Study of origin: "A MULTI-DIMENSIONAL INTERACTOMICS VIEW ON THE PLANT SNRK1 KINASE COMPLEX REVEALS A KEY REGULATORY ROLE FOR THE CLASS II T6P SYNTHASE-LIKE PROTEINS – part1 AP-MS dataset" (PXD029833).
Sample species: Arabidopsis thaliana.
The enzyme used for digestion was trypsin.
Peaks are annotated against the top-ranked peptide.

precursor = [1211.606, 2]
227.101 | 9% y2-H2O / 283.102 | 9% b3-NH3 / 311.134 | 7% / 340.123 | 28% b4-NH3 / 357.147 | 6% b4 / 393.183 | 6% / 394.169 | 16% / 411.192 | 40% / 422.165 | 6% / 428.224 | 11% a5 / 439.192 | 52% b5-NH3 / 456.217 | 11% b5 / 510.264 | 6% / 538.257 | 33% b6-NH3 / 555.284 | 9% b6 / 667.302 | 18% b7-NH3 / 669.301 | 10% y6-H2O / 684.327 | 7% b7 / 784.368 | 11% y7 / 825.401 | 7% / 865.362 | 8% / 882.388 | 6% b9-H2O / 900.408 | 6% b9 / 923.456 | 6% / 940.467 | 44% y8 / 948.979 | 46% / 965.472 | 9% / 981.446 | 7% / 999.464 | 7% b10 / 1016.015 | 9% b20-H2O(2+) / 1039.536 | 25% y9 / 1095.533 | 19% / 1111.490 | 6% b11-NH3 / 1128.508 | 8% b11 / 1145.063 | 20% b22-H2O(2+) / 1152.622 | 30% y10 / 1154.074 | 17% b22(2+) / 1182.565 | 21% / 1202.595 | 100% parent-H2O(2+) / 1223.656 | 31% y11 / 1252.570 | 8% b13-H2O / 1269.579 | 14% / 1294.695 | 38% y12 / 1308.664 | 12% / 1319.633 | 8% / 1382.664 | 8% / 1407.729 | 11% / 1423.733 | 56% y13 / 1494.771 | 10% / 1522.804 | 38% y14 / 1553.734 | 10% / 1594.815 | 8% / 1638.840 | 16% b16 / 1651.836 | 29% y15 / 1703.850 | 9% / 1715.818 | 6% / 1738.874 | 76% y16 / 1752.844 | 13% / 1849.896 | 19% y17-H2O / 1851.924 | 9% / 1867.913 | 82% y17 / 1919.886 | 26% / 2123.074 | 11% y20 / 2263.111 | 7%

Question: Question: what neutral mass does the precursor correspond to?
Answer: Using (m/z − 1.00728) × 2, the mass is 2421.197 Da.

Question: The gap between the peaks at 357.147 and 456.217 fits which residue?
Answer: The interval measures 99.070 and matches valine (V), residue mass 99.068.

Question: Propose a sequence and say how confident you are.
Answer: QGNGVVESEVEAALVRPVVDEEP [confident]